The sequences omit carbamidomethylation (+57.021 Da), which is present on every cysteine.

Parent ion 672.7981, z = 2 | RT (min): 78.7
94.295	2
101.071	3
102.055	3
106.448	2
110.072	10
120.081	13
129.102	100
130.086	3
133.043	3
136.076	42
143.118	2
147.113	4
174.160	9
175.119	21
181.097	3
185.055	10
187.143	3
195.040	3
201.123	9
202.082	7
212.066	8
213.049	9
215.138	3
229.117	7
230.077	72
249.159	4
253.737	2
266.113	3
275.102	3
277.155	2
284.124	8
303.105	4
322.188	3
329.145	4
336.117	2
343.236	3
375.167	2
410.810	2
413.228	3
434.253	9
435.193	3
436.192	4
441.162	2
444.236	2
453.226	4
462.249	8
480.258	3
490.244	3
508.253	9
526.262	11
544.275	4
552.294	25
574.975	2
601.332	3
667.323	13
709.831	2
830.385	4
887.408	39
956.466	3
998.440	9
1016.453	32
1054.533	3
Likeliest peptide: DNVEGYDVMFR (99%)
Bonds covered: 9 of 10 | Measured neutral mass: 1343.582 Da | Residues the ladder does not order: D1-N2
Peak assignments:
94.295	2 = unknown
101.071	3 = unknown
102.055	3 = imm(E)
106.448	2 = unknown
110.072	10 = unknown
120.081	13 = imm(F)
129.102	100 = unknown
130.086	3 = unknown
133.043	3 = unknown
136.076	42 = imm(Y)
143.118	2 = unknown
147.113	4 = unknown
174.160	9 = unknown
175.119	21 = y1+
181.097	3 = unknown
185.055	10 = unknown
187.143	3 = unknown
195.040	3 = unknown
201.123	9 = int VE-CO
202.082	7 = a2+
212.066	8 = b2-H2O+
213.049	9 = b2-NH3+
215.138	3 = unknown
229.117	7 = int VE
230.077	72 = b2+
249.159	4 = unknown
253.737	2 = unknown
266.113	3 = unknown
275.102	3 = unknown
277.155	2 = unknown
284.124	8 = unknown
303.105	4 = unknown
322.188	3 = y2+
329.145	4 = b3+
336.117	2 = int GYD
343.236	3 = unknown
375.167	2 = unknown
410.810	2 = unknown
413.228	3 = unknown
434.253	9 = unknown
435.193	3 = unknown
436.192	4 = unknown
441.162	2 = b4-NH3+
444.236	2 = unknown
453.226	4 = y3+
462.249	8 = unknown
480.258	3 = unknown
490.244	3 = unknown
508.253	9 = unknown
526.262	11 = unknown
544.275	4 = unknown
552.294	25 = y4+
574.975	2 = unknown
601.332	3 = unknown
667.323	13 = y5+
709.831	2 = unknown
830.385	4 = y6+
887.408	39 = y7+
956.466	3 = unknown
998.440	9 = y8-H2O+
1016.453	32 = y8+
1054.533	3 = unknown

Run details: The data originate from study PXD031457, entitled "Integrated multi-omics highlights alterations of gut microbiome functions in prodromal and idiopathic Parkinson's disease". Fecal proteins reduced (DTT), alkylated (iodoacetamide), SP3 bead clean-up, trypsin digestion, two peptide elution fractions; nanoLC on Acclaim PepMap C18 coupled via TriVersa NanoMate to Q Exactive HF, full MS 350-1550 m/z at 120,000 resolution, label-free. Sample conditions: organism: human gut metagenome; material: feces. The proteins were cleaved with trypsin. Measured on Q Exactive HF.